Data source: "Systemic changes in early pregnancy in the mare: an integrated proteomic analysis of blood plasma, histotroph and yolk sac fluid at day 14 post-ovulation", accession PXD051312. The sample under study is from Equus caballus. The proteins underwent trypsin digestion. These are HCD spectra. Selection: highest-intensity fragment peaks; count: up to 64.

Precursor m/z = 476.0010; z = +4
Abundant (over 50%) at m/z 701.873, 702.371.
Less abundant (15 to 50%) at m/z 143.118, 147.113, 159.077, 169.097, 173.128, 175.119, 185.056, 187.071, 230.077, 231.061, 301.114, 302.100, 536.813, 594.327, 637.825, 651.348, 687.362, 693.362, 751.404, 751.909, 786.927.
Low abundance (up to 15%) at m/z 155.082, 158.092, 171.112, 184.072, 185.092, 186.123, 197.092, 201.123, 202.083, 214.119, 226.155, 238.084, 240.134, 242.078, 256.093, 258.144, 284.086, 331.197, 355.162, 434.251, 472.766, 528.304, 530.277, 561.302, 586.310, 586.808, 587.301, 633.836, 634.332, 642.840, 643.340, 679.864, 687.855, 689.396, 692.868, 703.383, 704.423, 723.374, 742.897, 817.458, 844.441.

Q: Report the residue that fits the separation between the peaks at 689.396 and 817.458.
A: With a residue mass of 128.059, glutamine (Q) matches the gap of 128.062.

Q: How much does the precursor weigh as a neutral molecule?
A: (m/z − 1.00728) × 4 = 1899.975 Da.

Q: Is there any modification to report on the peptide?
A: No modifications to list.

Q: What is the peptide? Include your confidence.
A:
* VNDAVTNDRVQTTRPSK - 99%

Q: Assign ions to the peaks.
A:
* 147.113 = y(1)
* 331.197 = y(3)
* 689.396 = y(6)
* 817.458 = y(7)
* 536.813 = y(9)++
* 594.327 = y(10)++
* 651.348 = y(11)++
* 701.873 = y(12)++
* 751.404 = y(13)++
* 786.927 = y(14)++
* 844.441 = y(15)++
* 214.119 = b(2)
* 528.304 = y(9)-NH3++
* 642.840 = y(11)-NH3++
* 692.868 = y(12)-H2O++
* 693.362 = y(12)-NH3++
* 742.897 = y(13)-NH3++
* 197.092 = b(2)-NH3
* 186.123 = a(2)
* 634.332 = prec+++
* 301.114 = int. NDA
* 643.340 = y(11)-NH3++ M+1
* 702.371 = y(12)++ M+1
* 751.909 = y(13)++ M+1

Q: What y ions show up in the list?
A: y1, y3, y6, y7, y9, y10, y11, y12, y13, y14 and y15.

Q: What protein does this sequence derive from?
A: Ig-like domain-containing protein (A0A9L0RUW3), residues 58 to 74 (not unique: other genes encoding it, 1).